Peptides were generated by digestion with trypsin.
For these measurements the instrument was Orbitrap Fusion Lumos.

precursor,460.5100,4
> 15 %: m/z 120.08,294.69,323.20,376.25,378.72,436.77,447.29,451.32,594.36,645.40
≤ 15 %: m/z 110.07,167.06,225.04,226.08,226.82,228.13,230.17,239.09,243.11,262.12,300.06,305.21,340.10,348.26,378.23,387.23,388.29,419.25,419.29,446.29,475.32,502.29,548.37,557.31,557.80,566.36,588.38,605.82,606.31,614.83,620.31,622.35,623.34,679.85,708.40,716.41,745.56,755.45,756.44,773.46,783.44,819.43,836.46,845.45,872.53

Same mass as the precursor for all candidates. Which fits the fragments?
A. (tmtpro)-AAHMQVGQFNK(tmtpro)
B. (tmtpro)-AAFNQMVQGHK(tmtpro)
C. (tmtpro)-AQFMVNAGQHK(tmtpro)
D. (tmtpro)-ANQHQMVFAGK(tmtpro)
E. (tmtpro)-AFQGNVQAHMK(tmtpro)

B: (tmtpro)-AAFNQMVQGHK(tmtpro).

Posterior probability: 99%
Identified fragments: 110.07 = imm(H); 120.08 = imm(F); 228.13 = int(VQ); 243.11 = int(NQ); 262.12 = int(FN); 294.69 = y2^2; 305.21 = cleaved tag; 323.20 = y3^2; 348.26 = a1; 376.25 = b1; 378.72 = y4-17^2; 387.23 = y4^2; 419.29 = a2; 436.77 = y5^2; 447.29 = b2; 451.32 = y1; 502.29 = y6^2; 557.80 = y7-17^2; 566.36 = a3; 588.38 = y2; 594.36 = b3; 614.83 = y8-17^2; 623.34 = y8^2; 645.40 = y3; 708.40 = b4; 755.45 = y4-18; 756.44 = y4-17; 773.46 = y4; 819.43 = b5-17; 836.46 = b5; 872.53 = y5